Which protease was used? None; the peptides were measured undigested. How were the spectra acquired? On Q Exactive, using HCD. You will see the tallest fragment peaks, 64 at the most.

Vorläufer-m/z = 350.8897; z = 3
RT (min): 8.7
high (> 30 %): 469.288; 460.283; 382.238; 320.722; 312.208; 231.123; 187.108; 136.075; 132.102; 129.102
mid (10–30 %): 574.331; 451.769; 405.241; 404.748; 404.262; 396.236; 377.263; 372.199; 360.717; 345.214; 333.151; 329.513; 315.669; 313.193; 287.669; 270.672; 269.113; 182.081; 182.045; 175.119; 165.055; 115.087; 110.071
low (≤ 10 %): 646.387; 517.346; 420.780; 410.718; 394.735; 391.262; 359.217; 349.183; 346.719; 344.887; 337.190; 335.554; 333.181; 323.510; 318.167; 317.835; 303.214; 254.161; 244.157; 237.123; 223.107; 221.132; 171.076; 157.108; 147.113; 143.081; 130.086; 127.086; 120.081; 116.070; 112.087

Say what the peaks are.
y_1 +L at 132.102, b_2 +RP at 254.161, b_6++ at 360.717, b_7++ +A at 396.236, b_8++ +K at 460.283, b_8-NH3++ at 451.769, precursor-H2O+++ at 344.887, precursor-NH3+++ at 345.214, imm. R-NH3 at 112.087

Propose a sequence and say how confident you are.
RPRPVNAKL (0.95)

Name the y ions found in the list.
y1.